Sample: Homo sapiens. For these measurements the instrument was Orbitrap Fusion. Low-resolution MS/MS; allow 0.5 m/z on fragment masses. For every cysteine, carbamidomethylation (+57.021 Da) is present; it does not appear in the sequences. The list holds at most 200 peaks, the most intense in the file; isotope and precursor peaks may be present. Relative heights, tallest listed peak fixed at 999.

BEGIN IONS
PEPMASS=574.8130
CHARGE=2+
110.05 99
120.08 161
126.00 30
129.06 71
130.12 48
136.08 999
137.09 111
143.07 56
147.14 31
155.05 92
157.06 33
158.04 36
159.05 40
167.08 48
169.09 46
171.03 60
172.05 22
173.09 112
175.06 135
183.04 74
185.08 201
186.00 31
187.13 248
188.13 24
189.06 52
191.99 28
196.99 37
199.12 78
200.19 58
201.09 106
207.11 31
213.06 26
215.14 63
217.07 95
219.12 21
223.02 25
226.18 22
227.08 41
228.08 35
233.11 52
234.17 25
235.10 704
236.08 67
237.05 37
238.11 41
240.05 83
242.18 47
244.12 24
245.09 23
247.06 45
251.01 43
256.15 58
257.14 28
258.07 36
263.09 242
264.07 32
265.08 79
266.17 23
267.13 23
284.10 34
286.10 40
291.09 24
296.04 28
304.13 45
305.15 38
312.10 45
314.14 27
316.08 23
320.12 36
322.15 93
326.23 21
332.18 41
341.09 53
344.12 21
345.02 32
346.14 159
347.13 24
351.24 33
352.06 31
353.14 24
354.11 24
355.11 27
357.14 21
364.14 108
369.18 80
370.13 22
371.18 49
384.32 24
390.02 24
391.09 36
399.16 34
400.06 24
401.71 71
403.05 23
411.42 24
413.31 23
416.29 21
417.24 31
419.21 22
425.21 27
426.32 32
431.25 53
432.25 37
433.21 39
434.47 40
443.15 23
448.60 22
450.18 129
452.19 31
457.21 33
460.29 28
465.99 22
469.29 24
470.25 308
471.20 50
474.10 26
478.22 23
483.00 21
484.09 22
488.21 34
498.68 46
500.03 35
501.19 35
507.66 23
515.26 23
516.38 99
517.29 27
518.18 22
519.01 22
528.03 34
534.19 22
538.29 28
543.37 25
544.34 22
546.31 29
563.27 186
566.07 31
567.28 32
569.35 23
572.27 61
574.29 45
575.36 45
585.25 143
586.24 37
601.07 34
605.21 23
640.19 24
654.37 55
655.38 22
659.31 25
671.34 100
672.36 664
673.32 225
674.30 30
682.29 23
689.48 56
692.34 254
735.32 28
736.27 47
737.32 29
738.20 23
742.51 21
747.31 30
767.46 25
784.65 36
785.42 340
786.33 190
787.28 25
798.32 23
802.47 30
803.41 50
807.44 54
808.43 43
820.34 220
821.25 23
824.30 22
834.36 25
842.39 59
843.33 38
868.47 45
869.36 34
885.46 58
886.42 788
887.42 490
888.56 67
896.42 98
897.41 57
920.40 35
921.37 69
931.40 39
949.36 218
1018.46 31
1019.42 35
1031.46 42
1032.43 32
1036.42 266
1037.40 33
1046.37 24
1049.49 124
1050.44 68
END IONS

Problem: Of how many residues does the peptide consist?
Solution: Its length is 10 residues.

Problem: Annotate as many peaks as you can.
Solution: imm(Y) = 136.08, y(1) = 185.08, a(2) = 235.10, y(2) = 256.15, b(2) = 263.09, b(3)-H2O = 346.14, b(3) = 364.14, y(3) = 369.18, y(3) iso1 = 370.13, y(4) = 470.25, y(4) iso1 = 471.20, y(9)-H2O(2+) = 516.38, y(5)-H2O = 567.28, y(5) = 585.25, y(5) iso1 = 586.24, y(6) = 672.36, y(6) iso1 = 673.32, y(7) = 785.42, y(7) iso1 = 786.33, y(8)-H2O = 868.47, y(8) = 886.42, y(8) iso1 = 887.42, y(9) = 1049.49, y(9) iso1 = 1050.44

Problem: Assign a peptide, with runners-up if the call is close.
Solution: VYTISDTIAR[+10.0083]
Est. probability: 99%

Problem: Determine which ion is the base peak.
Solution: The ion imm(Y) accounts for m/z 136.08: the immonium ion of tyrosine.

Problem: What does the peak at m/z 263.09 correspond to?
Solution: The peak at m/z 263.09 belongs to b(2), i.e. the first 2 residues (VY), charge 1+.

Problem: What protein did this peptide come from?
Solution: Leucine--tRNA ligase, mitochondrial (LARS2, Q15031), residues 104 to 113.

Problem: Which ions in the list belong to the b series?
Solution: b2 and b3.